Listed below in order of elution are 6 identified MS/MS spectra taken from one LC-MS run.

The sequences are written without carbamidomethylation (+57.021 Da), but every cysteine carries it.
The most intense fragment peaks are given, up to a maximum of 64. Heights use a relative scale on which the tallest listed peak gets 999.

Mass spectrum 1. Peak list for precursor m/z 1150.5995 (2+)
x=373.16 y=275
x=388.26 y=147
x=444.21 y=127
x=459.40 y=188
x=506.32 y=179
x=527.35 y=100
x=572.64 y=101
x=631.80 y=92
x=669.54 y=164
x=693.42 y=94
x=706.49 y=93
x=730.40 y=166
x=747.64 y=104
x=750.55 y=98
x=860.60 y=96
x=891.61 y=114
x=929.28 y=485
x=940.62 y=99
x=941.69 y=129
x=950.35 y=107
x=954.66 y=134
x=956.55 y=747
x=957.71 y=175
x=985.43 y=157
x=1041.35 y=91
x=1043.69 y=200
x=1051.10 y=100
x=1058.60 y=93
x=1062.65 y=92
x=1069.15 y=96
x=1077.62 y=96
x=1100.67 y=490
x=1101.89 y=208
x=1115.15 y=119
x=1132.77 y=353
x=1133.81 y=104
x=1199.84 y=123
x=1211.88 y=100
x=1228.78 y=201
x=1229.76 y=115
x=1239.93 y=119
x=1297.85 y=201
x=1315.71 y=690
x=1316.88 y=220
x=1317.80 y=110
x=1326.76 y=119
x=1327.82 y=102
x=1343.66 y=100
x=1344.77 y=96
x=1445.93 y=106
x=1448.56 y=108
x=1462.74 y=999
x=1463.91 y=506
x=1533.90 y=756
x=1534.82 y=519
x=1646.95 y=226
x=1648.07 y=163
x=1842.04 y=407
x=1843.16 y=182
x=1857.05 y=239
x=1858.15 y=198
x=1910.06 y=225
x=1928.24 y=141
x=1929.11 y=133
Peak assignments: 388.26 = y3 +LQK | 459.40 = y4 +A | 730.40 = y6 +RD | 956.55 = y8 +PE | 1043.69 = y9 +S | 1100.67 = y10 +G | 1228.78 = y11 +Q | 1315.71 = y12 +S | 1462.74 = y13 +F | 1533.90 = y14 +A | 1646.95 = y15 +L | 1857.05 = y17 +PI | 929.28 = y17++ | 444.21 = b4 | 1344.77 = b13 | 1842.04 = b17 | 1077.62 = b20++ +ALQ | 750.55 = b7-NH3 | 1326.76 = b13-H2O | 957.71 = y8 M+1 | 1229.76 = y11 M+1 | 1316.88 = y12 M+1 | 1327.82 = b13-H2O M+1 | 1463.91 = y13 M+1 | 1534.82 = y14 M+1 | 1648.07 = y15 M+1 | 1843.16 = b17 M+1 | 1858.15 = y17 M+1
Candidates:
1) VTNEPILAFSQGSPERDALQK (prob. 99%)
PTMs: none | Precursor mass error: +1.6 ppm | Share of listed intensity explained: 65% | Backbone bonds with an ion: 13 of 20 | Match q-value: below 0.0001

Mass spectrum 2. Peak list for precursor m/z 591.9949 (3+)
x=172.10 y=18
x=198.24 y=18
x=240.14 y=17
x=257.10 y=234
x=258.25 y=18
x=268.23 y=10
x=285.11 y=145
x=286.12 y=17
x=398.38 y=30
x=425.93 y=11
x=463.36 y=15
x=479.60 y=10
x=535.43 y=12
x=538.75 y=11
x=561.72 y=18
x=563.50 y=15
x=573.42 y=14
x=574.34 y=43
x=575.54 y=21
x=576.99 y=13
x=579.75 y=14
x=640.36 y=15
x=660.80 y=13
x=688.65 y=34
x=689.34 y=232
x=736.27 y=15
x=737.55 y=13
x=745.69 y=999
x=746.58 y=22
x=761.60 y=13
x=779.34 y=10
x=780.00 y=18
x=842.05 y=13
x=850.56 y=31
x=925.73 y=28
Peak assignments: 850.56 = y8 | 689.34 = y12++ | 745.69 = y13++ +L | 285.11 = b4 | 398.38 = b5 +L | 257.10 = a4
Candidates:
1) GGLGLLEHFLPPPPSSR (prob. 90%)
PTMs: none | Precursor mass error: +3.1 ppm | Share of listed intensity explained: 77% | Backbone bonds with an ion: 3 of 16 | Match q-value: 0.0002

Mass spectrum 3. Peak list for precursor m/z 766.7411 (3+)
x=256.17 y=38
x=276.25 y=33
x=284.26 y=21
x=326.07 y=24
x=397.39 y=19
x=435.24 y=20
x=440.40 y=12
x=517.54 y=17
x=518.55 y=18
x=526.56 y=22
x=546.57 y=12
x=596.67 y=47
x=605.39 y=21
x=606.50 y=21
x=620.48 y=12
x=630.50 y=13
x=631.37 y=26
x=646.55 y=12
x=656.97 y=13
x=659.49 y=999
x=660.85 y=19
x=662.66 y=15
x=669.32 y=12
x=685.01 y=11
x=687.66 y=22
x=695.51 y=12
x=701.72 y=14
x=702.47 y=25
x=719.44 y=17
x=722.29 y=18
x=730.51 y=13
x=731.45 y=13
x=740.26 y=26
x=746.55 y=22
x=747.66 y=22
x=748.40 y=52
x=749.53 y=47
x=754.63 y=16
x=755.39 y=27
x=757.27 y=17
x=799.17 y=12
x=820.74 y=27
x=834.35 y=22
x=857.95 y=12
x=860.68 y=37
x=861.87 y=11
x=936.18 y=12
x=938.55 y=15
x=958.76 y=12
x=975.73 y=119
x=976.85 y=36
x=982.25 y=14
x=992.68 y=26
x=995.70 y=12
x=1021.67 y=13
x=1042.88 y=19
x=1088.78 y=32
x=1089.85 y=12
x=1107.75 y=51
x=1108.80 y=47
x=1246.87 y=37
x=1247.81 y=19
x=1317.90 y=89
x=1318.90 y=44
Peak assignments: 992.68 = y9 | 975.73 = y9-NH3 | 659.49 = y6 or b7 | 976.85 = y9-NH3 M+1
Candidates:
1) LSSGRASFGSRSLYGLGSSRPR (prob. 90%)
PTMs: none | Precursor mass error: +1.1 ppm | Share of listed intensity explained: 46% | Backbone bonds with an ion: 1 of 21 | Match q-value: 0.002

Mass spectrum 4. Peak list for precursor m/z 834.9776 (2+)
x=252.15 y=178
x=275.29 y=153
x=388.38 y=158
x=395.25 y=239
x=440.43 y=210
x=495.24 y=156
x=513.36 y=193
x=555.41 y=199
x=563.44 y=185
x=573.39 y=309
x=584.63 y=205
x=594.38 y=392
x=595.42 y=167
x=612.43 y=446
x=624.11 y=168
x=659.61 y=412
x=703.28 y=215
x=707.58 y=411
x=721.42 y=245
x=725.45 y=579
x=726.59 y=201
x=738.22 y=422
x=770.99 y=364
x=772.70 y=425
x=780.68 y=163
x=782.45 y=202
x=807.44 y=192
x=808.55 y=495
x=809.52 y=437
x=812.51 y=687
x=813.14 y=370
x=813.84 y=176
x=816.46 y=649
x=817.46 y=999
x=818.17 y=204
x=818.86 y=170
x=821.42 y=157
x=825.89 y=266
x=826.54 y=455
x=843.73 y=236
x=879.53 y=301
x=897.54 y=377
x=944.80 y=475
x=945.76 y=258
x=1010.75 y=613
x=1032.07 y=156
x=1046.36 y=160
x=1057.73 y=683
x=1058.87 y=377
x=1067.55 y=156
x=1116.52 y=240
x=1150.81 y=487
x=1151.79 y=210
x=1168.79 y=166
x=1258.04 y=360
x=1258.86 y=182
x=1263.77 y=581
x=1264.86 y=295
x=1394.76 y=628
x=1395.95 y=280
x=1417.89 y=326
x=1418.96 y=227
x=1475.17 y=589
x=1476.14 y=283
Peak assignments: 275.29 = y2 +QK | 659.61 = y5 +REV | 772.70 = y6 +I | 944.80 = y8 +GD | 1057.73 = y9 +L | 612.43 = b6 | 725.45 = b7 +L | 782.45 = b8 +G | 897.54 = b9 +D | 1010.75 = b10 +I | 1394.76 = b13 +REV | 252.15 = b2-H2O | 594.38 = b6-H2O | 707.58 = b7-H2O | 879.53 = b9-H2O | 513.36 = a5 | 825.89 = prec-H2O++ | 726.59 = b7 M+1 | 945.76 = y8 M+1 | 1058.87 = y9 M+1 | 1395.95 = b13 M+1
Candidates:
1) LREAAALGDIREVQK (prob. 90%)
PTMs: none | Precursor mass error: +5.3 ppm | Share of listed intensity explained: 38% | Backbone bonds with an ion: 6 of 14 | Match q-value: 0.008

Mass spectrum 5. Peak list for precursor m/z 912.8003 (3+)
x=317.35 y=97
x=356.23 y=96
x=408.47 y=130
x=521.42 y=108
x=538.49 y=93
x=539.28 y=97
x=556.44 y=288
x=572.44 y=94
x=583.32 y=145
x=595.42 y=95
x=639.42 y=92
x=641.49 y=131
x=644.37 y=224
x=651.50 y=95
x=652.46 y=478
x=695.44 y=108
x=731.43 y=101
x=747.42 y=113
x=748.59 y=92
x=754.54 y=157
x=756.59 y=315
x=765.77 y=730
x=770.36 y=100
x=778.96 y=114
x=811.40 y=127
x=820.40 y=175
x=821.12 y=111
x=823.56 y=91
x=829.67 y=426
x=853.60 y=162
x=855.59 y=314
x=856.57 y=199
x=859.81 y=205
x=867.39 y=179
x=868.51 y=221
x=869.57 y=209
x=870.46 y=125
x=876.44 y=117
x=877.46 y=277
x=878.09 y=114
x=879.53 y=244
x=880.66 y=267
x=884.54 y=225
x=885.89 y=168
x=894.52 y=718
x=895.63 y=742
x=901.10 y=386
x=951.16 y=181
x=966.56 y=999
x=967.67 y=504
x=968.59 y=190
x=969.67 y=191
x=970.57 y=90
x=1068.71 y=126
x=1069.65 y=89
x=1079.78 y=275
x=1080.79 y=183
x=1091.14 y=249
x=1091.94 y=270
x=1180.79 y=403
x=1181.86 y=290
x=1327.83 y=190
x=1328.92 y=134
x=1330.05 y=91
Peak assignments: 317.35 = y3 +GIK | 595.42 = y5 +MF | 652.46 = y6 +G | 765.77 = y7 +L | 879.53 = y8 +N | 966.56 = y9 +S | 1079.78 = y10 +I | 1180.79 = y11 +T | 1327.83 = y12 +F | 1091.14 = y20++ | 556.44 = b5 | 778.96 = b14++ | 829.67 = b15++ +T | 538.49 = b5-H2O | 967.67 = y9 M+1 | 1080.79 = y10 M+1 | 1181.86 = y11 M+1 | 1328.92 = y12 M+1
Candidates:
1) EGKLQPHEFQGGTFTISNLGMFGIK (prob. 90%)
PTMs: none | Precursor mass error: +1.8 ppm | Share of listed intensity explained: 40% | Backbone bonds with an ion: 10 of 24 | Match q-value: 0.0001

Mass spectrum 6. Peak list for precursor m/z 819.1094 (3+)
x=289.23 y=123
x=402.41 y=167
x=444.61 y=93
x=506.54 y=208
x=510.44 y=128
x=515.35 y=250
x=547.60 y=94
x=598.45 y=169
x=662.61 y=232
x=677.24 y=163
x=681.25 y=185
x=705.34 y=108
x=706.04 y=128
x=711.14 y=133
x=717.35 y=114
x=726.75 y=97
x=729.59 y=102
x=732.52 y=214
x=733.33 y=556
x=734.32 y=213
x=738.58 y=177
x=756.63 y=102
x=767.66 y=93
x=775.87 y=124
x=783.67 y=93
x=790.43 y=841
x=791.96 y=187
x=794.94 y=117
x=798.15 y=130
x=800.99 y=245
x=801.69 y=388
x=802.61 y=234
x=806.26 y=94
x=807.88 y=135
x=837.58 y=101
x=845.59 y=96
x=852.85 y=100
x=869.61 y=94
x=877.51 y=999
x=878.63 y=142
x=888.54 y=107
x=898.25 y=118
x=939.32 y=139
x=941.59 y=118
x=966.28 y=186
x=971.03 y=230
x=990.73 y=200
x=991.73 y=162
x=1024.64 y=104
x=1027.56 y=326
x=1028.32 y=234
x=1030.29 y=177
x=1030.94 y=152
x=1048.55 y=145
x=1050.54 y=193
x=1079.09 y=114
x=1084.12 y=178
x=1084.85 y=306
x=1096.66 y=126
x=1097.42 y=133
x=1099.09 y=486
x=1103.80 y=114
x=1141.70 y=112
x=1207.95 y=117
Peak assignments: 289.23 = y2 +NR | 402.41 = y3 +L | 515.35 = y4 +L | 662.61 = y5 +F | 790.43 = y6 +Q | 877.51 = y7 +S | 990.73 = y8 +I | 1103.80 = y9 +L | 794.94 = y13++ | 1030.29 = y17++ | 1099.09 = y18++ +H | 510.44 = b4 | 677.24 = b11++ | 733.33 = b12++ +L | 971.03 = b16++ | 1027.56 = b17++ +L | 1084.12 = b18++ +L | 681.25 = y11++ or y17-H2O+++ | 878.63 = y7 M+1
Candidates:
1) MQHLEQTLNKELISQFLLNR (prob. 99%)
PTMs: none | Precursor mass error: +0.4 ppm | Share of listed intensity explained: 46% | Backbone bonds with an ion: 12 of 19 | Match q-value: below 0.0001

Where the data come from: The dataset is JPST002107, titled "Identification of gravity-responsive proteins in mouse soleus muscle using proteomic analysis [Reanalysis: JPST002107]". The sample was prepared from Mus musculus. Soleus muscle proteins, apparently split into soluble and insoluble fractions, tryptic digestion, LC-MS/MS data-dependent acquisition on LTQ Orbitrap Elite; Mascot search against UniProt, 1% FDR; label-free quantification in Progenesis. The peptides come from proteins digested with trypsin. MS/MS acquired on LTQ Orbitrap Elite. MS2 resolution: low (0.5 m/z tolerance).